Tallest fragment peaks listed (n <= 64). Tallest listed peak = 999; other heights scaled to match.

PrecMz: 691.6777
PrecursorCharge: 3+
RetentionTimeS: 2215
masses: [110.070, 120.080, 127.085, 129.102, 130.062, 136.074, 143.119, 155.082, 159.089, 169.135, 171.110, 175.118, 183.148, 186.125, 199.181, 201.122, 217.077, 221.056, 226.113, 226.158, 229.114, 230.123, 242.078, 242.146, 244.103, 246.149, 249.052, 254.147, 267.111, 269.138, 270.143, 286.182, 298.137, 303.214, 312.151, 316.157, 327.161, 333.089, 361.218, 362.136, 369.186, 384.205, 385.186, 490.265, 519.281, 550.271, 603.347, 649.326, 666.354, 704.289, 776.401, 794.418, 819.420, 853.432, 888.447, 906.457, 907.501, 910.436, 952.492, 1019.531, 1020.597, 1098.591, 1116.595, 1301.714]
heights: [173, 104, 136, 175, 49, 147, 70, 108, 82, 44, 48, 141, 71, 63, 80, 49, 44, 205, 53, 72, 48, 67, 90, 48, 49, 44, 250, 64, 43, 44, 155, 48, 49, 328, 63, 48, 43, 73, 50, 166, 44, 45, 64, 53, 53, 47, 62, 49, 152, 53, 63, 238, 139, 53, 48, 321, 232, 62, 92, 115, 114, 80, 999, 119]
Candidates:
* GPVDC[Carbamidomethyl]GWGKPISESLESVR	very strong, 99%
Molecular formula: C89H141N25O30S; Backbone bonds with an ion: 11 of 18; Taxon: Oryctolagus cuniculus; Measured neutral mass: 2072.011 Da
Marked peaks: y1 at 175.118, y3 at 361.218, y4 at 490.265, y5 at 603.347, y7 at 819.420, y8 at 906.457, y9 at 1019.531, y10 at 1116.595, y12 at 1301.714, y16 2+ at 910.436, b2 at 155.082, b3 at 254.147, y8-H2O at 888.447, y10-H2O at 1098.591, a2 at 127.085, a3 at 226.158, internal DC[Carbamidomethyl]G at 333.089, imm. W at 159.089

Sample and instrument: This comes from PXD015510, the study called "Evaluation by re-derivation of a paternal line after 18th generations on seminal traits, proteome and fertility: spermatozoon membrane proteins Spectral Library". The specimen is from Oryctolagus cuniculus cuniculus. Experimental condition: strain: paternal line R; material: spermatozoa. The digesting enzyme was trypsin. The mass spectrometer used for acquisition was TripleTOF 5600.